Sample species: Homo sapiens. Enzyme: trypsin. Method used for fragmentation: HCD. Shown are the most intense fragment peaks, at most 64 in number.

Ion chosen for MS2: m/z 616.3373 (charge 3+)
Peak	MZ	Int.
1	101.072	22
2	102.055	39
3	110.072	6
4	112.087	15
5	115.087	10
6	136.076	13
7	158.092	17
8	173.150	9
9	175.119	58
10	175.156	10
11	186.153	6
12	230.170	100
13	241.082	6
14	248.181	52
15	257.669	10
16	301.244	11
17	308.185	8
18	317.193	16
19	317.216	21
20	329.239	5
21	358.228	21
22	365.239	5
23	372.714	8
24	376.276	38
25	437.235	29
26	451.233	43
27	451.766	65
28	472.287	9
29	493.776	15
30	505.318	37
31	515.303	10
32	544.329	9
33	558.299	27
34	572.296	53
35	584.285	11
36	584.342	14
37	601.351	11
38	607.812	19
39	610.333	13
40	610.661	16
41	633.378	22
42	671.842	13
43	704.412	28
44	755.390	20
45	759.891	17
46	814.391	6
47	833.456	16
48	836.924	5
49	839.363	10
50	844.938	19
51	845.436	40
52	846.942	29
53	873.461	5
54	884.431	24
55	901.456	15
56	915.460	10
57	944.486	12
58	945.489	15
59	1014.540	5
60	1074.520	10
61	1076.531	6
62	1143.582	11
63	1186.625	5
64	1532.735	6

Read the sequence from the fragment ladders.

Since the precursor at m/z 616.3373 has charge 3+, its neutral mass is 1845.990 Da.

y ladder, read from the C-terminal end, beginning with water plus a proton (19.018):
y1 376.276: +357.258 = K(+229.16)
y2 505.318: +129.042 = E
y3 633.378: +128.060 = Q
y4 704.412: +71.034 = A
y5 833.456: +129.044 = E
Subtract the last y ion from the whole peptide (MH+): 1013.54 = an unread stretch

The b series is read from the N-terminus and starts from a proton (1.007):
b1 358.228: +357.221 = Q with the terminal +229.16
b(n) 901.456: +543.228 = an unread stretch
b(n) 1014.540: +113.084 = L/I
b(n) 1143.582: +129.042 = E

Reading, N- to C-terminus: [TMT6plex]-Q[543.228 Da]LEAQEK[TMT6plex] (unresolved stretches are given as masses). Read L as L or I.

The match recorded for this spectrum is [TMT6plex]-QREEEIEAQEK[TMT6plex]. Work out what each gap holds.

- REEE: calculated 543.229, observed 543.228
Peptide mass: 1845.984 Da (calculated).

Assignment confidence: very high
Labelled peaks: 101.072 imm. Q, 102.055 imm. E, 112.087 imm. R-NH3, 230.170 cleaved tag, 257.669 b2^2, 308.185 y3-H2O^2, 317.193 y3^2, 358.228 b1, 376.276 y1, 451.233 b5^2, 505.318 y2, 572.296 b7^2, 607.812 b8^2, 610.333 p-H2O^3, 610.661 p-NH3^3, 633.378 y3, 671.842 b9^2, 704.412 y4, 755.390 b4-NH3, 833.456 y5, 873.461 a5, 884.431 b5-NH3, 901.456 b5, 1014.540 b6, 1143.582 b7, 1186.625 y8-H2O